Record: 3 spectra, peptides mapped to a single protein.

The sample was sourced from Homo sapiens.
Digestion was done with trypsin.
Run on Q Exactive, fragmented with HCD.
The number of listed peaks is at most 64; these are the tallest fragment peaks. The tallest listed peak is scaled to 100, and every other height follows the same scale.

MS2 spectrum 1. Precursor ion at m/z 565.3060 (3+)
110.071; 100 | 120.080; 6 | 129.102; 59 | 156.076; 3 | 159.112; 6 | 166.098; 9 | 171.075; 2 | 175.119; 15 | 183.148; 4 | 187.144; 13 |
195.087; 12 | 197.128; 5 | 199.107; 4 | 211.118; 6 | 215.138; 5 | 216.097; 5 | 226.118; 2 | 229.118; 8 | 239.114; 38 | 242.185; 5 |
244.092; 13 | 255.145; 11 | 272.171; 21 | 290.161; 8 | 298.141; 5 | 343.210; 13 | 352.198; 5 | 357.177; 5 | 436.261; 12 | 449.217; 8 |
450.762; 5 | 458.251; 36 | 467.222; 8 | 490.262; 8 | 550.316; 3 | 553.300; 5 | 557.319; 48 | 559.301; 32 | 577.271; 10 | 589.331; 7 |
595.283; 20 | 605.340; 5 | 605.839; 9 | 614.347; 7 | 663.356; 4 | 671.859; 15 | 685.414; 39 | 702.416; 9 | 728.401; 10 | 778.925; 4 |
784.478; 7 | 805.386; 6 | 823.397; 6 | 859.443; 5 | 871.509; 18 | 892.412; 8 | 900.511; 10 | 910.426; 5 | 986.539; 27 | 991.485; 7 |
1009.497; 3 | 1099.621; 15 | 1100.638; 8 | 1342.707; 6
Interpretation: HTLN[Deamidated]QIDSVKVWPR - high, 99%
Matched peaks: 175.119 y1 +R, 272.171 y2 +P, 458.251 y3 +W, 557.319 y4 +V, 685.414 y5 +K, 343.210 y5^2+, 784.478 y6 +V, 871.509 y7 +S, 436.261 y7^2+, 986.539 y8 +D, 1099.621 y9 +I, 550.316 y9^2+, 614.347 y10^2+ +Q, 1342.707 y11 +N[Deamidated], 671.859 y11^2+, 728.401 y12^2+ +L, 778.925 y13^2+ +T, 239.114 b2 +HT, 352.198 b3 +L, 467.222 b4 +N[Deamidated], 595.283 b5 +Q, 298.141 b5^2+, 823.397 b7 +ID, 910.426 b8 +S, 1009.497 b9 +V, 255.145 y2-NH3, 605.340 y10-H2O^2+, 449.217 b4-H2O, 577.271 b5-H2O, 805.386 b7-H2O, 892.412 b8-H2O, 991.485 b9-H2O, 211.118 a2, 559.301 p-H2O^3+, 187.144 int(TL-CO), 197.128 int(TL-H2O), 215.138 int(TL), 216.097 int(N[Deamidated]Q-CO), 229.118 int(LN[Deamidated]), 244.092 int(N[Deamidated]Q), 357.177 int(LN[Deamidated]Q), 110.071 immonium H

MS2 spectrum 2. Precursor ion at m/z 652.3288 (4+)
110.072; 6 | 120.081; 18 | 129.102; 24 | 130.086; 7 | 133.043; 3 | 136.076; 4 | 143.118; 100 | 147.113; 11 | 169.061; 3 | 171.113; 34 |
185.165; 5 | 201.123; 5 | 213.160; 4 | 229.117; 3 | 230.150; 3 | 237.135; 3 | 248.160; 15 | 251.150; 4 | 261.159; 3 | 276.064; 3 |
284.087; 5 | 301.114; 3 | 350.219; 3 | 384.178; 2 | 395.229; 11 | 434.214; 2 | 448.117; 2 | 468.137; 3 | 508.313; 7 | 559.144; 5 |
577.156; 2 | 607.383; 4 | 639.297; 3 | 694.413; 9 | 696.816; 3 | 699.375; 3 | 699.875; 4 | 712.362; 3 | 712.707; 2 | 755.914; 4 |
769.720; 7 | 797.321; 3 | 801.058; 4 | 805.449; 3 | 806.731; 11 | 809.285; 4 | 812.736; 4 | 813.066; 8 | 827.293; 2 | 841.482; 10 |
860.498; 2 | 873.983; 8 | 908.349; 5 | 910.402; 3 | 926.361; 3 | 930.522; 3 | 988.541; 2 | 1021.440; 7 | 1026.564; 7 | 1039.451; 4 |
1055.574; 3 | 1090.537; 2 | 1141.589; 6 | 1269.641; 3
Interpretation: AVEGDC[Carbamidomethyl]DIHVLKQDGQFSVLFTK - high, 99%
Matched peaks: 147.113 y1 +K, 248.160 y2 +T, 395.229 y3 +F, 508.313 y4 +L, 607.383 y5 +V, 694.413 y6 +S, 841.482 y7 +F, 1026.564 y9 +GQ, 1141.589 y10 +D, 1269.641 y11 +Q, 699.375 y12^2+ +K, 755.914 y13^2+ +L, 805.449 y14^2+ +V, 873.983 y15^2+ +H, 930.522 y16^2+ +I, 769.720 y20^3+, 812.736 y21^3+ +E, 171.113 b2 +AV, 129.102 y1-H2O, 130.086 y1-NH3, 230.150 y2-H2O, 143.118 a2, 185.165 int(VL-CO), 201.123 int(VE-CO), 213.160 int(VL), 229.117 int(VE), 237.135 int(HV), 251.150 int(IH), 261.159 int(LF), 276.064 int(DC[Carbamidomethyl]), 301.114 int(QDG), 350.219 int(IHV), 110.072 immonium H, 120.081 immonium F, 133.043 immonium C(cam), 699.875 y12^2+ M+1, 813.066 y21^3+ M+1

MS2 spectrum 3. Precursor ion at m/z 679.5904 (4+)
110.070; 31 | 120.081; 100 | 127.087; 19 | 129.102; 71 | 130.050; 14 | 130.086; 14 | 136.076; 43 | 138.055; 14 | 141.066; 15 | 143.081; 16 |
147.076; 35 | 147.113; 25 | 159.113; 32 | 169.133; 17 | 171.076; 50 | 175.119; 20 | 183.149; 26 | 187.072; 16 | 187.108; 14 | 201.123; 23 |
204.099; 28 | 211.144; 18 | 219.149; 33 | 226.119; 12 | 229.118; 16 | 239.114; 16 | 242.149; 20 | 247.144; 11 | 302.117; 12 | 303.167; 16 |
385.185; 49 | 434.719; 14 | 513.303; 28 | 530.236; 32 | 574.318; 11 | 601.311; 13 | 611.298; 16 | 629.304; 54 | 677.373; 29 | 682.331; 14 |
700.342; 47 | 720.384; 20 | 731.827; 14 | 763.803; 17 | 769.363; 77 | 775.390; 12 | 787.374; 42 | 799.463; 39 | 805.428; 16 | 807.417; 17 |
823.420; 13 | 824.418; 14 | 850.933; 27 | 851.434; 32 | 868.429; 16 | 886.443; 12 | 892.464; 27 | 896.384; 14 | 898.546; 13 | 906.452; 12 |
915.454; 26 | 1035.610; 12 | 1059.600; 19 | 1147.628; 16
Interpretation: HTFSGVASVESSSGEAFHVGKTPIVGQ - high, 99%
Matched peaks: 147.076 y1 +Q, 204.099 y2 +G, 303.167 y3 +V, 513.303 y5 +PI, 799.463 y8 +GKT, 720.384 y14^2+, 807.417 y16^2+ +SS, 850.933 y17^2+ +S, 915.454 y18^2+ +E, 239.114 b2 +HT, 530.236 b5 +FSG, 629.304 b6 +V, 700.342 b7 +A, 787.374 b8 +S, 886.443 b9 +V, 731.827 b15^2+, 130.050 y1-NH3, 187.072 y2-NH3, 906.452 y18-H2O^2+, 611.298 b6-H2O, 682.331 b7-H2O, 769.363 b8-H2O, 385.185 b8-H2O^2+, 868.429 b9-H2O, 434.719 b9-H2O^2+, 601.311 a6, 159.113 int(SV-CO), 183.149 int(PI-CO), 187.108 int(SV), 201.123 int(VE-CO), 211.144 int(PI), 229.118 int(VE), 110.070 immonium H, 120.081 immonium F, 851.434 y17^2+ M+1

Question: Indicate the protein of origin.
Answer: Alpha-2-HS-glycoprotein (AHSG, P12763, Bos taurus).

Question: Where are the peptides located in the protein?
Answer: HTLNQIDSVKVWPR (58-71), AVEGDCDIHVLKQDGQFSVLFTK (109-131), HTFSGVASVESSSGEAFHVGKTPIVGQ (313-339).

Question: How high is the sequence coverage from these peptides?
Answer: 64 of 359 residues covered (18%).